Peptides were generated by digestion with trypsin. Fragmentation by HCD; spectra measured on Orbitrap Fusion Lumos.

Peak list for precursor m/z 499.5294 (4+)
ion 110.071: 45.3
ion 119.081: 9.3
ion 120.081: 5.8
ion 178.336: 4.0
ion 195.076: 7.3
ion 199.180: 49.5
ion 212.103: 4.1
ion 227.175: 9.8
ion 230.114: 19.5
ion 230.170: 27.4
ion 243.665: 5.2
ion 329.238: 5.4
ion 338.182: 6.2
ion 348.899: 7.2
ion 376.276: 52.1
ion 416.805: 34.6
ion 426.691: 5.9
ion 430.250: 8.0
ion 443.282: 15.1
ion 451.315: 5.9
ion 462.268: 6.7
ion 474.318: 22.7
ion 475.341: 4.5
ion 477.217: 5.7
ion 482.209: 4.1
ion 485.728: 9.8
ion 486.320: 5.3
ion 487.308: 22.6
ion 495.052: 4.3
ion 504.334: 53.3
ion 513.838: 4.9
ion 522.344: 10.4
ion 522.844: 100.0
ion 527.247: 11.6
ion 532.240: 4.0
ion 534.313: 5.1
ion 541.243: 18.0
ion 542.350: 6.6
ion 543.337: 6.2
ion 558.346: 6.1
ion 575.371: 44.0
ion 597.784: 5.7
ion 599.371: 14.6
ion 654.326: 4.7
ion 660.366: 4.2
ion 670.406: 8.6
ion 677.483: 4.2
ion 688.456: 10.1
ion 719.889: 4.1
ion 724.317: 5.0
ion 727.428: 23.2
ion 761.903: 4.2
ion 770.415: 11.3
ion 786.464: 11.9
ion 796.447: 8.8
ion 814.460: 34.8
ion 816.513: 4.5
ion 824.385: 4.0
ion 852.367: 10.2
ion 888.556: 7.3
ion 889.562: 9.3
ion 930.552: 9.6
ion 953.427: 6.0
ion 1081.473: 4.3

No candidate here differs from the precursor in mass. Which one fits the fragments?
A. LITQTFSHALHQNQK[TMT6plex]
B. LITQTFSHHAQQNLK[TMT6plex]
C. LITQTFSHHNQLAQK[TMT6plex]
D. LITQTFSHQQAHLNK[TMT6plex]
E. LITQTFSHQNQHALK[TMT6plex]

Which one? C, LITQTFSHHNQLAQK[TMT6plex].

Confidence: 0.99
Labelled peaks:
immonium H	110.071
immonium F	120.081
a(2)	199.180
b(2)	227.175
cleaved tag	230.170
y(1)	376.276
y(2)-H2O	486.320
y(2)-NH3	487.308
y(2)	504.334
y(7)++	534.313
y(3)-NH3	558.346
y(3)	575.371
b(11)++	654.326
y(4)	688.456
y(10)++	719.889
y(11)-NH3++	761.903
y(11)++	770.415
y(5)	816.513
y(6)	930.552